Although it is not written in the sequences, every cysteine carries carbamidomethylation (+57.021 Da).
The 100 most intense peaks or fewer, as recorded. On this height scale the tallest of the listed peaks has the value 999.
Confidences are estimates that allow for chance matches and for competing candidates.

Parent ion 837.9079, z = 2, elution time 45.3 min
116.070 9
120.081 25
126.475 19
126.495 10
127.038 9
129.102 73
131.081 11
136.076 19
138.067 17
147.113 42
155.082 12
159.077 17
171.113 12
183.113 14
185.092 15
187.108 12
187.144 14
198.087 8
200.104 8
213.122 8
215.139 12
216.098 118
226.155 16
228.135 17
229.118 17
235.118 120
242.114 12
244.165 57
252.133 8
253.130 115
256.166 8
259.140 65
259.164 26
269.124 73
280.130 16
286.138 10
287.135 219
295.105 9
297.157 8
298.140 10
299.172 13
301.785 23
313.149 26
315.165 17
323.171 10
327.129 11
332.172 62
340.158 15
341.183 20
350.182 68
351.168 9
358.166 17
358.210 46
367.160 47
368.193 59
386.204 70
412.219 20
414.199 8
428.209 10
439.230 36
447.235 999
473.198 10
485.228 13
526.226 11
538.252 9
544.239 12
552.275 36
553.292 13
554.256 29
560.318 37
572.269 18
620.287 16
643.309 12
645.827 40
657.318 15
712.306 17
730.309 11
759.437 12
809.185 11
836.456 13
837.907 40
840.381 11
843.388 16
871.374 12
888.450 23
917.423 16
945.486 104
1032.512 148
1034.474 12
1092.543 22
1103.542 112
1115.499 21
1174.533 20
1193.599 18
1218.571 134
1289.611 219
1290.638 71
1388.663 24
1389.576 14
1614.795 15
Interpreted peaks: 116.07 y1, 253.13 y2, 350.18 y3, 447.24 y4, 560.32 y5, 888.45 y9, 945.49 y10, 1032.51 y11, 1103.54 y12, 552.28 y12^2+, 1218.57 y13, 1289.61 y14, 1388.66 y15, 159.08 b2, 216.10 b3, 287.14 b4, 386.20 b5, 572.27 b7, 643.31 b8, 1115.50 b14, 235.12 y2-H2O, 332.17 y3-H2O, 198.09 b3-H2O, 269.12 b4-H2O, 368.19 b5-H2O, 439.23 b6-H2O, 554.26 b7-H2O, 131.08 a2, 259.14 a4, 358.21 a5, 837.91 p^2+, 171.11 int. AV, 200.10 int. AGA, 228.14 int. GAV, 286.14 int. VAD, 299.17 int. AGAV
Top hit: SAGAVADASGGGDVIPPHP
Probability: 99%
PTMs: none | Theoretical neutral mass: 1673.8009 Da | Precursor mass error: +0.2 ppm | Share of listed intensity explained: 73% | Bonds covered: 14 of 18 | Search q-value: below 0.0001 | Species: Sordaria macrospora | Observed mass: 1673.801 Da | Order not shown by the fragments: S1-A2, G11-V14

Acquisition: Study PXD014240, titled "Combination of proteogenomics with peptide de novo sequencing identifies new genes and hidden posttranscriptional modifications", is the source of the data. The sample derives from Sordaria macrospora. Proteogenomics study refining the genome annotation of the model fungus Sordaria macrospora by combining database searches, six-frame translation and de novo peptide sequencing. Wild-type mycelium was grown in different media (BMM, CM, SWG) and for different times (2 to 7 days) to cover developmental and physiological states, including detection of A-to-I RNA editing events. Recorded for this sample: strain: R19027 (wild type); genotype: wild type; genome: PRJNA391581; material: mycelium; time: 7 days; medium: BMM liquid medium; method: trypsin digestion, pH 8. Protease: trypsin.